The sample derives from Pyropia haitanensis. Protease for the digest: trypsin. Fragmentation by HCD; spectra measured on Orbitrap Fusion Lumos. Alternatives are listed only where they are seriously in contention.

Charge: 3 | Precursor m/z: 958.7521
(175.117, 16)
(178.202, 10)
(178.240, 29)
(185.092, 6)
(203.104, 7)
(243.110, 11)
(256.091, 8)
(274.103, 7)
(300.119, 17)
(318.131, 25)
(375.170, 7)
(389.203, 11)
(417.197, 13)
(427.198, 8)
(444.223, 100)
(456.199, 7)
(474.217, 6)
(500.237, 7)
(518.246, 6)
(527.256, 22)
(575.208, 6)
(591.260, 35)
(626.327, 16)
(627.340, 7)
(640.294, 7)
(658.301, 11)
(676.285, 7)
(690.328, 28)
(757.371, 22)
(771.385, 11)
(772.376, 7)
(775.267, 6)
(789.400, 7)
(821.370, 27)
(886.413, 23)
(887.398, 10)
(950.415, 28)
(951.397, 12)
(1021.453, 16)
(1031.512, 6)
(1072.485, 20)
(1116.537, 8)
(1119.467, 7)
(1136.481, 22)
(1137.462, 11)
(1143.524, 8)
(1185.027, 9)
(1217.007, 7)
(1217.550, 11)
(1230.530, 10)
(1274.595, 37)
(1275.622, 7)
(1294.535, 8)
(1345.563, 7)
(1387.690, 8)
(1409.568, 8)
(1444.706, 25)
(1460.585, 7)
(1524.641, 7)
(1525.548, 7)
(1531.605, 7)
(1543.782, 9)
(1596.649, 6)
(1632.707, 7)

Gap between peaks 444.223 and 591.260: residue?
Here the gap is 147.037, a match for methionine (M) with oxidation with its residue mass of 147.035.

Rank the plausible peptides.
* TTDVTGTINQFTADDGTDAEMVM(ox)PGDR [confident]

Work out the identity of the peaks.
y1 = 175.117 | b2-18 = 185.092 | b2 = 203.104 | int(NQ) = 243.110 | int(DGT) = 274.103 | b3-18 = 300.119 | b3 = 318.131 | a4 = 389.203 | b4 = 417.197 | y4-17 = 427.198 | y4 = 444.223 | b5-18 = 500.237 | b5 = 518.246 | y5-64 = 527.256 | y5 = 591.260 | y6-64 = 626.327 | b7-18 = 658.301 | y6 = 690.328 | y7-64 = 757.371 | b8-18 = 771.385 | b8 = 789.400 | y7 = 821.370 | b9-17 = 886.413 | y8 = 950.415 | y9 = 1021.453 | b10 = 1031.512 | y10-64 = 1072.485 | y10-17 = 1119.467 | y10 = 1136.481 | y12 = 1294.535 | y13 = 1409.568

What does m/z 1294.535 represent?
At m/z 1294.535: y12, corresponding to the last 12 residues (GTDAEMVMPGDR), charge 1+.